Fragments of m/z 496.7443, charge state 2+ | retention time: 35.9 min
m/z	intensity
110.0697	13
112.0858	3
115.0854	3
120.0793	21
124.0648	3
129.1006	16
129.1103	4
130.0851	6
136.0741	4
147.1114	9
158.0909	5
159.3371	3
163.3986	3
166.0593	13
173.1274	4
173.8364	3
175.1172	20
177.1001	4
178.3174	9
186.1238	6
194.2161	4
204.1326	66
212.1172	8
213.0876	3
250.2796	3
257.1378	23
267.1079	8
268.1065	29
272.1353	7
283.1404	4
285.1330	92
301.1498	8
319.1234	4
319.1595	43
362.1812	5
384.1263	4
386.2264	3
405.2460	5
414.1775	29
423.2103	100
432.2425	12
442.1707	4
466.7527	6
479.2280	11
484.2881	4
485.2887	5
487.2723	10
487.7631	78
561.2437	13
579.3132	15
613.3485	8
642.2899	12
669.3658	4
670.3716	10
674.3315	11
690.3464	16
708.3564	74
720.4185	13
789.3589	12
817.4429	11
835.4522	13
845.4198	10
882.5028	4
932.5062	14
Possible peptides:
- FHEFIDGK (99%)
Molecular formula: C47H65N11O13 | Monoisotopic mass: 991.4763 Da | Matched intensity: 62% | Backbone bonds with an ion: 7 of 7 | Precursor neutral mass: 991.474 Da | Order not fixed by the main ion series: none
Assignments: imm H (110.0697); imm F (120.0793); y1-18 (129.1006); y1-17 (130.0851); y1 (147.1114); y2-18 (186.1238); y2 (204.1326); a2 (257.1378); int HE (267.1079); b2 (285.1330); y3-18 (301.1498); y3 (319.1595); b3 (414.1775); y7(2+) (423.2103); y4 (432.2425); b4 (561.2437); y5 (579.3132); b5 (674.3315); y6-18 (690.3464); y6 (708.3564); b6 (789.3589); y7 (845.4198)

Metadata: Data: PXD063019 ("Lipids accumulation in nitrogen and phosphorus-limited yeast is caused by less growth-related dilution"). The study's record names Yarrowia lipolytica and Rhodotorula toruloides. Sample details: strain: IFO0880; material: cells; method: label-free data-dependent acquisition, Orbitrap Fusion Lumos. The sample was digested using trypsin. Precursor fragmentation: HCD.